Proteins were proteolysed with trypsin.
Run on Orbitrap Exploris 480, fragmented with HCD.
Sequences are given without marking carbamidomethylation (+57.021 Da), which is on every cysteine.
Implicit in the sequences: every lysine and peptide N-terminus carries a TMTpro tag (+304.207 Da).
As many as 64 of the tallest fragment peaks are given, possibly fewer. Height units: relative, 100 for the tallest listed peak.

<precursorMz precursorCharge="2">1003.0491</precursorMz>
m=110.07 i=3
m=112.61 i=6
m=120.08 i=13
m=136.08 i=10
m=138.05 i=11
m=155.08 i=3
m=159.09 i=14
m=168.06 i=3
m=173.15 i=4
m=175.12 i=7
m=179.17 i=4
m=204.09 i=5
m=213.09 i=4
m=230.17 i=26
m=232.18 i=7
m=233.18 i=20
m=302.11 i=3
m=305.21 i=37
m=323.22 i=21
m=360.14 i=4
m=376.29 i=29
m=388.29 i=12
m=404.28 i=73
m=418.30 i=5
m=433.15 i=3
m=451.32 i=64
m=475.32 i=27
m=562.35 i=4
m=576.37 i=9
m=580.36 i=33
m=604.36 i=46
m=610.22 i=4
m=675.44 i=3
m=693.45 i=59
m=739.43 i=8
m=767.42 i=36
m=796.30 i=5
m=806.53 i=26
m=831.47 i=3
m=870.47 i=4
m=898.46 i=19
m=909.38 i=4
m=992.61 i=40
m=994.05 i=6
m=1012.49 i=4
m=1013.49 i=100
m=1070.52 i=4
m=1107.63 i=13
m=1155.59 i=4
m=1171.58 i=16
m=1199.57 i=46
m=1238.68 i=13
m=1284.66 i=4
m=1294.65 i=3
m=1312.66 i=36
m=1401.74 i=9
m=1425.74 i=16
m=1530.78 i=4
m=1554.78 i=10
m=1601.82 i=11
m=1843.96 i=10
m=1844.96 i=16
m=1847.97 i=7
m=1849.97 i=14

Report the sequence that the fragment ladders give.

Taking the precursor at m/z 1003.0491 with its charge of 2+, we get a neutral mass of 2004.084 Da.

y-ion ladder, read starting at the C-terminus, from H2O plus a proton (19.018):
y1 451.32: +432.30 = K(+304.21)
y2 580.36: +129.04 = E
y3 693.45: +113.09 = L/I
y4 806.53: +113.08 = L/I
y5 992.61: +186.08 = W
y6 1107.63: +115.02 = D
y7 1238.68: +131.05 = M
y8 1401.74: +163.06 = Y
y9 1530.78: +129.04 = E
y10 1601.82: +71.04 = A
Beyond the last y ion, up to the whole peptide (MH+): 403.27 = V with the terminal +304.21

The b series is read from the N-terminus and starts from a proton (1.007):
b1 404.28: +403.27 = V with the terminal +304.21
b2 475.32: +71.04 = A
b3 604.36: +129.04 = E
b4 767.42: +163.06 = Y
b5 898.46: +131.04 = M
b6 1013.49: +115.03 = D
b7 1199.57: +186.08 = W
b8 1312.66: +113.09 = L/I
b9 1425.74: +113.08 = L/I
b10 1554.78: +129.04 = E
From the last b ion to the whole peptide (MH+, less water): 432.30 = K(+304.21)

The matching sequence is VAEYMDWILEK, which has a calculated mass of 2004.089 Da. The steps do not tell L from I, so the letters chosen there are not shown by the ladders.

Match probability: 0.99
Ions assigned: b6 (1013.49) | b1 (404.28) | y1 (451.32) | y3 (693.45) | b7 (1199.57) | b3 (604.36) | y5 (992.61) | intact tag (305.21) | b8 (1312.66) | b4 (767.42) | y2 (580.36) | a1 (376.29) | b2 (475.32) | y4 (806.53) | b5 (898.46) | b9 (1425.74) | a7 (1171.58) | W immonium (159.09) | y6 (1107.63) | y7 (1238.68) | y10 (1601.82) | b10 (1554.78) | Y immonium (136.08) | a3 (576.37) | y8 (1401.74) | a4 (739.43) | precursor-H2O++ (994.05) | y9 (1530.78) | y2-H2O (562.35) | a5 (870.47) | a8 (1284.66) | int(MDW) (433.15) | b8-H2O (1294.65) | y3-H2O (675.44) | int(DW) (302.11)